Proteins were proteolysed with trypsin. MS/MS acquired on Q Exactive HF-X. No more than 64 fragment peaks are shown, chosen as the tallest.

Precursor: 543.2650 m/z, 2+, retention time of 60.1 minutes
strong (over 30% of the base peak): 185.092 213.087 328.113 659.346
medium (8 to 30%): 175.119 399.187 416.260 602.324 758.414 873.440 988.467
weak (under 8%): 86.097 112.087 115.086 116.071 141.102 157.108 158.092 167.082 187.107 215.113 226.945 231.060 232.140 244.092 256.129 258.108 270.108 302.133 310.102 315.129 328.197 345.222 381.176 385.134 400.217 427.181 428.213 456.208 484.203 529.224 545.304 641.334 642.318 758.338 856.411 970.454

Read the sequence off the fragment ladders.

Precursor m/z 543.2650 at 2+ works out to 1084.515 Da neutral mass.

In the y series, reading runs from the C-terminus and begins at water plus a proton (19.018):
y1 175.119: +156.101 = R
y2 232.140: +57.021 = G
y3 345.222: +113.082 = L/I
y4 416.260: +71.038 = A
y5 545.304: +129.044 = E
y6 602.324: +57.020 = G
y7 659.346: +57.022 = G
y8 758.414: +99.068 = V
y9 873.440: +115.026 = D
y10 988.467: +115.027 = D
MH+ exceeds the last y ion by 97.06, corresponding to P

The b-ion series, read from the N-terminus, with a start of 1.007 (one proton):
b2 213.087: +212.080 = perhaps D + P (order unknown)
b3 328.113: +115.026 = D
b4 427.181: +99.068 = V
b5 484.203: +57.022 = G

Calculated mass 1084.515 Da; matched peptide PDDVGGEALGR. Telling L from I takes more than these masses.

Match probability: 0.99
Interpreted peaks: y1 = 175.119 | y2 = 232.140 | y3 = 345.222 | y4 = 416.260 | y5 = 545.304 | y6 = 602.324 | y7 = 659.346 | y8 = 758.414 | y9 = 873.440 | y10 = 988.467 | b2 = 213.087 | b3 = 328.113 | b4 = 427.181 | b5 = 484.203 | y1-H2O = 157.108 | y1-NH3 = 158.092 | y2-NH3 = 215.113 | y3-NH3 = 328.197 | y7-H2O = 641.334 | y7-NH3 = 642.318 | y9-NH3 = 856.411 | y10-H2O = 970.454 | b3-H2O = 310.102 | a2 = 185.092 | a4 = 399.187 | a5 = 456.208 | int. DD = 231.060 | int. GGE = 244.092 | int. GEA = 258.108 | int. GGEA = 315.129 | immonium L/I = 86.097 | immonium R-NH3 = 112.087